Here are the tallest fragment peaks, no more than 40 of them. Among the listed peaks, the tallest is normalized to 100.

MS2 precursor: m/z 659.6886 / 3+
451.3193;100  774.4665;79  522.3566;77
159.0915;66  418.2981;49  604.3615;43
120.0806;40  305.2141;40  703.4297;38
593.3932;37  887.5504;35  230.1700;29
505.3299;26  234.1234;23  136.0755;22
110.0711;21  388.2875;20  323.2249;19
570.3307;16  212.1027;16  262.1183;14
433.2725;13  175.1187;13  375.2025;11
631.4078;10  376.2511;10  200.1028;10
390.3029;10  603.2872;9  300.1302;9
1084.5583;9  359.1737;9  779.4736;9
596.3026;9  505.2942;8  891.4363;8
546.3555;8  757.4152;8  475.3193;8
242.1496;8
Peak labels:
  451.32 y1
  522.36 y2
  593.39 y3
  779.47 y4
  262.12 b2
  375.20 b3
  603.29 b5
  505.33 y2-NH3
  234.12 a2
  200.10 int(AQ)
  212.10 int(NP)
  596.30 int(PLAQAD)
  120.08 immonium F
  159.09 immonium W
  305.21 intact tag
Candidate: NFINNPLAQADWAAK[TMTpro], probability 99%
Theoretical neutral mass: 1976.0441 Da; Explained intensity: 49%; Bond coverage: 7 of 14; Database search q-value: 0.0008; From protein: Myosin-9 (Myh9, Q8VDD5); Protein positions: 15-29; Protein's organism: Mus musculus; Precursor neutral mass: 1976.044 Da; Order taken from the database: N1-F2, P6-D11

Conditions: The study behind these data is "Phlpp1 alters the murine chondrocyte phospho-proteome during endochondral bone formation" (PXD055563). The biological source of the sample is Mus musculus. Proteolytic enzyme: trypsin. Tandem mass spectra were obtained on Orbitrap Fusion Lumos.